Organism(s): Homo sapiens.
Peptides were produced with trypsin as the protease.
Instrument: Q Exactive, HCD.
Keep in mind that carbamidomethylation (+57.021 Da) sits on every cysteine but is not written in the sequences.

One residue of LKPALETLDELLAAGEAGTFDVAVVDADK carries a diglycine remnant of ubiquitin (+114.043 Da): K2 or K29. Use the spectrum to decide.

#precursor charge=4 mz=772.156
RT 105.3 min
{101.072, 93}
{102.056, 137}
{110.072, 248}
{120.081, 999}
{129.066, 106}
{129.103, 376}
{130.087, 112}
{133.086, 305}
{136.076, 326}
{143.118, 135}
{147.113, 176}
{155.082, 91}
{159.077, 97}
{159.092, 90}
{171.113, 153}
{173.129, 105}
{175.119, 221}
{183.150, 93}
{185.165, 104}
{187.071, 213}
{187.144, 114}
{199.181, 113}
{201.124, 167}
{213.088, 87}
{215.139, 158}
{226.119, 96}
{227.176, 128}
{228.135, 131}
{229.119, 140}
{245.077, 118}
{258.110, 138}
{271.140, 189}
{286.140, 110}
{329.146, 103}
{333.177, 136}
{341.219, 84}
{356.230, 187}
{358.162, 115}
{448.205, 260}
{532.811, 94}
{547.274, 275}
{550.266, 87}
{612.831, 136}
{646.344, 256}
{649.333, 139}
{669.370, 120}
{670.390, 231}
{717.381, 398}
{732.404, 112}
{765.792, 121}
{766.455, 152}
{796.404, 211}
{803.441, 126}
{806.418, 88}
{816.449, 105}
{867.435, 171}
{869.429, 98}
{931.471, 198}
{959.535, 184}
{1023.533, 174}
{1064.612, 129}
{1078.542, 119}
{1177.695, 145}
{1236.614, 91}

y4 at 448.205, y5 at 547.274 and y7 at 717.381 will fit K2 but will not fit K29. The modified residue is K2: LK[+114.0429]PALETLDELLAAGEAGTFDVAVVDADK.

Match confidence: firm
Interpreted peaks:
E immonium: 102.056
F immonium: 120.081
y1-18: 129.103
y1-17: 130.087
y1: 147.113
int. AGE: 258.110
int. DVA: 286.140
int. AAGE: 329.146
y3: 333.177
b2: 356.230
int. LDE: 358.162
y4: 448.205
y5: 547.274
b10^2: 612.831
y6: 646.344
b11^2: 669.370
y7: 717.381
b6: 766.455
y8: 816.449
y9: 931.471
y10: 1078.542
y12: 1236.614